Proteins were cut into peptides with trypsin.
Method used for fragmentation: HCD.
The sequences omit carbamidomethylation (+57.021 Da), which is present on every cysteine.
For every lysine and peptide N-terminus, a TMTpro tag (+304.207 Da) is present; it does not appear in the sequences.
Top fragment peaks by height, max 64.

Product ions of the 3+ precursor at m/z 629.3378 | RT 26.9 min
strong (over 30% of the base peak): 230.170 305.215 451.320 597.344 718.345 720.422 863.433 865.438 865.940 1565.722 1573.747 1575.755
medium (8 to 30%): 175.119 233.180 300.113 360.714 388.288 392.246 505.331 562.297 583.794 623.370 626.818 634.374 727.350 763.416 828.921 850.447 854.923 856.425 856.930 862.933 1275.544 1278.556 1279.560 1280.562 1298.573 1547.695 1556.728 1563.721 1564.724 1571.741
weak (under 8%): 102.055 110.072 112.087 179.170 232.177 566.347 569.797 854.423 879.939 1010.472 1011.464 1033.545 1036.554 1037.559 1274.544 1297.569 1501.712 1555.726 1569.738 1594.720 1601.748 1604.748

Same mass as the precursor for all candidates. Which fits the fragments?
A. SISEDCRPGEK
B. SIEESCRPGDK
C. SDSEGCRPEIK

Option B: SIEESCRPGDK.

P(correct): 0.99
Annotation: E immonium 102.055, R-NH3 immonium 112.087, cleaved tag 305.215, y4(2+) 360.714, b1 392.246, y1 451.320, b2 505.331, y7(2+) 562.297, y2 566.347, b7(2+) 583.794, y3 623.370, y8(2+) 626.818, b3 634.374, b10(2+) 718.345, y4 720.422, b4 763.416, b5 850.447, b6 1010.472, y6 1036.554, y6 M+1 1037.559